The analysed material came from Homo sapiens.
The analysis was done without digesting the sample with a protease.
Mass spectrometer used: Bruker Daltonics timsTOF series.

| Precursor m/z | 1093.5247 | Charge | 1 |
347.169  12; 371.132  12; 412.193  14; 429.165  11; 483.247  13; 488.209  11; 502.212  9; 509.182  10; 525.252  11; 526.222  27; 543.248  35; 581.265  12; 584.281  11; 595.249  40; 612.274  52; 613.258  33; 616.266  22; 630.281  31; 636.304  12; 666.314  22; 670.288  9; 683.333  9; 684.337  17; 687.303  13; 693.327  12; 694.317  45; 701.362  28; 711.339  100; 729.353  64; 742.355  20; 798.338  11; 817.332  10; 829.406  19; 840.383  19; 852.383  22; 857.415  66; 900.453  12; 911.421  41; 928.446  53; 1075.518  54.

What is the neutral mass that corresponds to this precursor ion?
1092.517 Da. Working: subtract the proton mass 1.00728 from the m/z, then multiply by 1.

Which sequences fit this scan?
{"QLWDSVQAF": "99%"}

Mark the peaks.
347.169 y3-H2O+ | 488.209 int WDSV | 525.252 b4-H2O+ | 526.222 b4-NH3+ | 543.248 b4+ | 612.274 b5-H2O+ | 613.258 b5-NH3+ | 630.281 b5+ | 666.314 y6+ | 701.362 a6+ | 711.339 b6-H2O+ | 729.353 b6+ | 829.406 a7+ | 840.383 b7-NH3+ | 852.383 y7+ | 857.415 b7+ | 900.453 a8+ | 911.421 b8-NH3+ | 928.446 b8+ | 1075.518 p-H2O+